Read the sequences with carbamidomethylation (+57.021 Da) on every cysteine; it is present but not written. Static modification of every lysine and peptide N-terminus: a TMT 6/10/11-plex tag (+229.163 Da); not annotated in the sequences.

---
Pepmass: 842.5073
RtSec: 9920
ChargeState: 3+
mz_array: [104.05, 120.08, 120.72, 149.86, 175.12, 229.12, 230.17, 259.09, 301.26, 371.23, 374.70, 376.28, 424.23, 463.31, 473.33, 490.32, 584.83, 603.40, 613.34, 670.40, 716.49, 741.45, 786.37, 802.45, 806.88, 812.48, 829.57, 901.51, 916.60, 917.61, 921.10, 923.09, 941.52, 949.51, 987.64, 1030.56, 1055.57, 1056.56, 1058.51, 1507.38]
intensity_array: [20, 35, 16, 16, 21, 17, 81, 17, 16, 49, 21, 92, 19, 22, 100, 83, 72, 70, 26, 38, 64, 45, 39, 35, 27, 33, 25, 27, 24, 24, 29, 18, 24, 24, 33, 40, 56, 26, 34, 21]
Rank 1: QAQLAAENLGISLASLLLNK
Probability correct: 0.99
Alternative assignments: none close
Mods: only the fixed ones | Monoisotopic mass: 2524.4994 Da | Error: +0.3 ppm | Matched intensity: 50% | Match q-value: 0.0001 | Protein's organism: Felis catus | Residues whose order the peaks leave open: Q1-L4, L9-L13
Fragment ions:
  376.28 y1
  490.32 y2
  603.40 y3
  716.49 y4
  829.57 y5
  916.60 y6
  987.64 y7
  670.40 b4
  741.45 b5
  812.48 b6
  941.52 b7
  1055.57 b8
  371.23 internal LGIS
  230.17 whole tag
  917.61 y6 M+1

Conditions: This sample is of Felis catus origin. Sample conditions: material: kidney medulla. The enzyme used for digestion was trypsin. MS/MS acquired on Orbitrap Fusion Lumos.